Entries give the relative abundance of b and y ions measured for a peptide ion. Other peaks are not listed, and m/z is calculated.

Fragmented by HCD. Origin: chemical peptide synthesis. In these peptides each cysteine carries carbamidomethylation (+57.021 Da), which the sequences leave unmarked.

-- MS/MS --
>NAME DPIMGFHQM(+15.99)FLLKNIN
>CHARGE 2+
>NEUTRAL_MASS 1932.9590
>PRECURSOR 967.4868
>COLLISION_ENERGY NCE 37
     mass     Abund annotation
  133.061       151        y1
  213.087       999        b2
  246.145        97        y2
  326.171       967        b3
  360.188       142        y3
  457.212       138        b4
  488.283       294        y4
  514.233       225        b5
  537.231       154      b9++
  610.765       105     b10++
  661.301       170        b6
  787.897        81     b13++
  798.360       242        b7
  926.419       183        b8
 1073.454       108        b9
 1220.523       111       b10
 1333.607        70       b11

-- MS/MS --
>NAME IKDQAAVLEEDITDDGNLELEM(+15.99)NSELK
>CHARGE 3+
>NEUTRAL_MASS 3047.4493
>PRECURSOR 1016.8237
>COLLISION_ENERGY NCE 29
     mass     Abund annotation
  147.113       312        y1
  242.186       107        b2
  260.197       208        y2
  389.239        96        y3
  476.271       155        y4
  556.309       200        b5
  590.314       256        y5
  606.809       194     b11++
  627.346       200        b6
  726.414       736        b7
  737.350       501        y6
  839.499       476        b8
  866.392       763        y7
  968.541       283        b9
  979.477       999        y8
 1097.584       169       b10
 1108.519       879        y9
 1212.611       418       b11
 1221.603       191       y10
 1325.695       190       b12
 1335.646       142       y11

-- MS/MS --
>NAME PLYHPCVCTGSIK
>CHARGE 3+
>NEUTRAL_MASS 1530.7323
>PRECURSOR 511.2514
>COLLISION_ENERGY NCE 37
     mass     Abund annotation
  147.113       565        y1
  211.144       480        b2
  256.137        20      b4++
  260.197       156        y2
  347.229        84        y3
  374.207       223        b3
  384.679       161      b6++
  404.250       186        y4
  434.213        76      b7++
  462.717        20      y8++
  505.298       259        y5
  511.244       542      y9++
  514.228        62      b8++
  579.773       134     y10++
  665.329       444        y6
  717.847        53     y12++
  764.397       403        y7
  768.350        70        b6
  867.418       144        b7
  924.428       525        y8
 1021.481       999        y9
 1027.449        47        b8

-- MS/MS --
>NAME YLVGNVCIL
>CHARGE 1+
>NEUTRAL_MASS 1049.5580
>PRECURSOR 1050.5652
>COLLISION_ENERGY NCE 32
     mass     Abund annotation
  245.186        59        y2
  277.155       999        b2
  376.223       315        b3
  405.217       314        y3
  433.245       154        b4
  504.285        30        y4
  547.287       624        b5
  646.356       741        b6
  774.418        53        y7
  806.387       192        b7
  919.471        62        b8

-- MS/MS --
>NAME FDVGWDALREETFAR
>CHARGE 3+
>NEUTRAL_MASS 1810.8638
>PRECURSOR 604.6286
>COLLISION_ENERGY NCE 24
     mass     Abund annotation
  175.119         5        y1
  263.103       442        b2
  362.171        88        b3
  393.224         4        y3
  419.193        36        b4
  454.733        24      y7++
  494.272        15        y4
  511.275        22      y8++
  530.764         8      b9++
  546.793        63      y9++
  595.285         8     b10++
  604.307       330     y10++
  659.807         5     b11++
  697.347       240     y11++
  720.299         5        b6
  725.857       999     y12++
  752.357         8        y6
  775.392       729     y13++
  832.905       235     y14++
  904.420         2        b8

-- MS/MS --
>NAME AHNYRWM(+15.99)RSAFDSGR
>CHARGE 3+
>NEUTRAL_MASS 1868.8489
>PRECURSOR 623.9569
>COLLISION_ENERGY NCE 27
     mass     Abund annotation
  175.119       117        y1
  209.103       194        b2
  319.172       999        y3
  323.146        30        b3
  566.267       115      b8++
  581.268        31        y5
  609.783        27      b9++
  642.311        27        b5
  652.305        51        y6
  739.337        89        y7
  776.349       768     b12++
  831.384        26     y13++
  848.376        54     b14++

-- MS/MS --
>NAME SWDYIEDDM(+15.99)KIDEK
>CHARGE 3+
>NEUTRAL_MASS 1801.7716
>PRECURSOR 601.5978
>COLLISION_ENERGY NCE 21
     mass     Abund annotation
  147.113         8        y1
  274.119       260        b2
  276.155        48        y2
  389.146        76        b3
  390.202        11      y6++
  391.182         7        y3
  447.715         9      y7++
  504.266         2        y4
  505.229         8      y8++
  552.209        16        b4
  569.750        50      y9++
  626.292       106     y10++
  665.293         7        b5
  707.824       184     y11++
  764.319        20     b12++
  765.337       999     y12++
  779.397         2        y6
  858.377        26     y13++
  894.424         2        y7
 1009.451         8        y8
 1138.493         9        y9
 1251.577         2       y10

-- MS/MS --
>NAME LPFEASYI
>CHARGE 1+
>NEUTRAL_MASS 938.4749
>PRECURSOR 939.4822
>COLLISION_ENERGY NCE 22
     mass     Abund annotation
  211.144        77        b2
  295.165        22        y2
  358.213       122        b3
  382.197        29        y3
  487.255       468        b4
  558.292       875        b5
  582.277       139        y5
  645.324       725        b6
  729.345        83        y6
  808.388       999        b7
  826.398       314        y7